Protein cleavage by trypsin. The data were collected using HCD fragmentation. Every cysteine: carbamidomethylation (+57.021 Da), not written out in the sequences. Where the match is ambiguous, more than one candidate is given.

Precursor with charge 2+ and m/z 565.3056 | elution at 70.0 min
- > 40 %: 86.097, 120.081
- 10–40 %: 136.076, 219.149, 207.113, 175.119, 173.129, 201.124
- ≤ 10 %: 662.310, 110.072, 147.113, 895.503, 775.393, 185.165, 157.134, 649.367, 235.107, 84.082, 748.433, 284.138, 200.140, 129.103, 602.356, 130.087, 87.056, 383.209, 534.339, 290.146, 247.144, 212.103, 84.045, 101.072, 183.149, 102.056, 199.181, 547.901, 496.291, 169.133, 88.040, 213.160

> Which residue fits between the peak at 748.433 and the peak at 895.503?
The two peaks differ by 147.070; this matches phenylalanine (F), residue mass 147.068.

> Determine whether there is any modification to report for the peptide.
The answer is no.

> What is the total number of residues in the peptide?
9 residues long.

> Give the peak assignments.
175.119 y(1) +R, 534.339 y(4) +LFV, 649.367 y(5) +D, 748.433 y(6) +V, 895.503 y(7) +F, 235.107 b(2) +AY, 207.113 a(2), 219.149 internal FV-CO, 247.144 internal FV, 86.097 L/I immonium, 88.040 D immonium, 120.081 F immonium, 136.076 Y immonium

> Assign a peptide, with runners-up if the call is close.
AYFVDLFVR, very high